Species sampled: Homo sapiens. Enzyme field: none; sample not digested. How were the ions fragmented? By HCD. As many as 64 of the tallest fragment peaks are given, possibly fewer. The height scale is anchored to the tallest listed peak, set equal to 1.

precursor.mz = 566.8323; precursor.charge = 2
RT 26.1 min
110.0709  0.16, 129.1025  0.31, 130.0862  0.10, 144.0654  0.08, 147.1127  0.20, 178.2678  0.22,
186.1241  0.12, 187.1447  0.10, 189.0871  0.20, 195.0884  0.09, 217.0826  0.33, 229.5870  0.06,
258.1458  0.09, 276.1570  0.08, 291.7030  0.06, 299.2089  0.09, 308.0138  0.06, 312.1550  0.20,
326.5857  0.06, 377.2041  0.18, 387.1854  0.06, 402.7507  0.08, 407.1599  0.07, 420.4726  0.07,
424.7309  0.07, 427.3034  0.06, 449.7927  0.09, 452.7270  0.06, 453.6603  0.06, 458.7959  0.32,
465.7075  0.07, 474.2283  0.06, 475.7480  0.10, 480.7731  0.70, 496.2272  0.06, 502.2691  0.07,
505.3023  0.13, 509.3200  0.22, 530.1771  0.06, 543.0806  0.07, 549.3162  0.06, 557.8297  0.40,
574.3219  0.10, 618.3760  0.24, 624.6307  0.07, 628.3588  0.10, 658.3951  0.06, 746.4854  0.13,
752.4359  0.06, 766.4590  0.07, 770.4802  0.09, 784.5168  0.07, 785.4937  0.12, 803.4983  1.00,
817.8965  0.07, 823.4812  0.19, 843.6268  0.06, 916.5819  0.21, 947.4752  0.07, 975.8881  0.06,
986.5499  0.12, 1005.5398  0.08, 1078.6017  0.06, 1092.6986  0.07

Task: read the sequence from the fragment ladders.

Precursor: m/z 566.8323; charge: 2+; neutral mass: 1131.650 Da.

The y ions, taken from the C-terminus, build up from water plus a proton (19.018):
y1 147.1127: +128.0949 = K
y2 276.1570: +129.0443 = E
y3 377.2041: +101.0471 = T
y4 505.3023: +128.0982 = K
y5 618.3760: +113.0737 = L/I
y6 746.4854: +128.1094 = K
y7 803.4983: +57.0129 = G
y8 916.5819: +113.0836 = L/I
From the last y ion up to MH+: 216.08 = a gap that fits C + L/I, or D + T, or E + S (order open)

The b-ion series, read from the N-terminus, with a start of 1.007 (one proton):
b2 217.0826: +216.0753 = a gap that fits C + L/I, or D + T, or E + S (order open)
b4 387.1854: +170.1028 = a gap that fits A + V, or G + L/I (order open)
b6 628.3588: +241.1734 = a gap that fits K + L/I (order open)
b ion 986.5499: +358.1911 = an unassigned stretch
Interval from the last b ion to the full peptide (MH+ less H2O): 128.10 = K

Reading, N- to C-terminus: (216.0753 Da)LGKLKTEK (unresolved stretches are given as masses). I and L are not distinguished.

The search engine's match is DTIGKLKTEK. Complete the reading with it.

216.0753 Da is DT, whose residues add up to 216.075.
Calculated mass 1131.650 Da; observed 1131.650 Da.

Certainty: very high
Peak identities: 129.1025: y1-H2O, 130.0862: y1-NH3, 147.1127: y1, 186.1241: GK internal, 189.0871: a2, 217.0826: b2, 258.1458: b5 2+, 276.1570: y2, 299.2089: IGK internal, 312.1550: b3-H2O, 377.2041: y3, 387.1854: b4, 427.3034: GKLK internal, 449.7927: y8-H2O 2+, 458.7959: y8 2+, 505.3023: y4, 509.3200: y9 2+, 557.8297: prec-H2O 2+, 618.3760: y5, 628.3588: b6, 746.4854: y6, 785.4937: y7-H2O, 803.4983: y7, 916.5819: y8, 986.5499: b9